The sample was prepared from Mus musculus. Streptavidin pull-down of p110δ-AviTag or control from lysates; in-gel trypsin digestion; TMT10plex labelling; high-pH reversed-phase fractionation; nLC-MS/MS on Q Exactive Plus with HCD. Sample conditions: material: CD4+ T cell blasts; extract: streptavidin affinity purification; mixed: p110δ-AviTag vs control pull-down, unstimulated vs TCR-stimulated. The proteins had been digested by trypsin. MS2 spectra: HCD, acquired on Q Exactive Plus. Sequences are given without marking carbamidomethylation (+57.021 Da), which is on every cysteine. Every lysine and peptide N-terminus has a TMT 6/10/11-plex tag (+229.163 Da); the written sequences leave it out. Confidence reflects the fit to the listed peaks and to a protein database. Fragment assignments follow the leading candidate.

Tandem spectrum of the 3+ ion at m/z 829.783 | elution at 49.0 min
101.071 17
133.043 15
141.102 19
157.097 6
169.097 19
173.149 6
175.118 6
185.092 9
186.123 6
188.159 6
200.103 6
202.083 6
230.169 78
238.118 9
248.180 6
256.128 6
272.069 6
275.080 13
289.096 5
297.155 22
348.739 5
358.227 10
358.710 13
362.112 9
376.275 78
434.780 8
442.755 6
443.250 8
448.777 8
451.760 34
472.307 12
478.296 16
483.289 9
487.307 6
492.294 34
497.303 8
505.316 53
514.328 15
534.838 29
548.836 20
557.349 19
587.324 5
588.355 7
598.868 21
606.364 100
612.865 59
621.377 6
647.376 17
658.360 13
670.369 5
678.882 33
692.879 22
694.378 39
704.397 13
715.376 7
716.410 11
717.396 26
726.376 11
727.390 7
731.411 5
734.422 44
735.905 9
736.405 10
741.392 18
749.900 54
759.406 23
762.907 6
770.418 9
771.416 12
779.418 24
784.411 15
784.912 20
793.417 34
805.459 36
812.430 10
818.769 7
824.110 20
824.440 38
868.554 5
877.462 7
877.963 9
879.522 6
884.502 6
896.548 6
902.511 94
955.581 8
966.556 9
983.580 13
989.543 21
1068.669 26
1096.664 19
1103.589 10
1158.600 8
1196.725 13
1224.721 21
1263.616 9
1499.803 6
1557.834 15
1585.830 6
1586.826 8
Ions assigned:
  376.275 y1 +K
  505.316 y2 +E
  606.364 y3 +T
  734.422 y4 +Q
  805.459 y5 +A
  902.511 y6 +P
  451.760 y6++
  989.543 y7 +S
  1103.589 y8 +N
  1263.616 y9 +C
  358.227 b1 +Q
  514.328 b2 +R
  896.548 b6
  448.777 b6++
  983.580 b7 +S
  492.294 b7++
  1096.664 b8 +L
  548.836 b8++
  1224.721 b9 +Q
  612.865 b9++
  692.879 b10++ +C
  749.900 b11++ +N
  1585.830 b12 +S
  793.417 b12++
  877.462 b14++ +PA
  487.307 y2-H2O
  588.355 y3-H2O
  716.410 y4-H2O
  717.396 y4-NH3
  358.710 y4-H2O++
  884.502 y6-H2O
  442.755 y6-H2O++
  443.250 y6-NH3++
  497.303 b2-NH3
  879.522 b6-NH3
  966.556 b7-NH3
  483.289 b7-H2O++
  741.392 b11-NH3++
  784.411 b12-H2O++
  868.554 a6
  955.581 a7
  1068.669 a8
  1196.725 a9
  1557.834 a12
  824.110 p-NH3+++
  141.102 internal PA-CO
  157.097 internal SP-CO
  169.097 internal PA
  185.092 internal SP
  200.103 internal AQ
  202.083 internal NS
  238.118 internal SPA-H2O
  256.128 internal SPA
  275.080 internal CN
  289.096 internal QC
  297.155 internal PAQ
  362.112 internal CNS
  101.071 imm(Q)
  133.043 imm(C(cam))
  230.169 tag ion
  784.912 b12-H2O++ isotope
  824.440 p-NH3+++ isotope
  877.963 b14++ isotope
  1586.826 b12 isotope
Hits:
* QRPLTASLQCNSPAQTEK	0.99
Mods: only the fixed ones | Elemental formula: C99[13C]8H181N29[15N]2O34S | Backbone bonds with an ion: 14 of 17 | Protein's organism: Mus musculus | Measured neutral mass: 2486.327 Da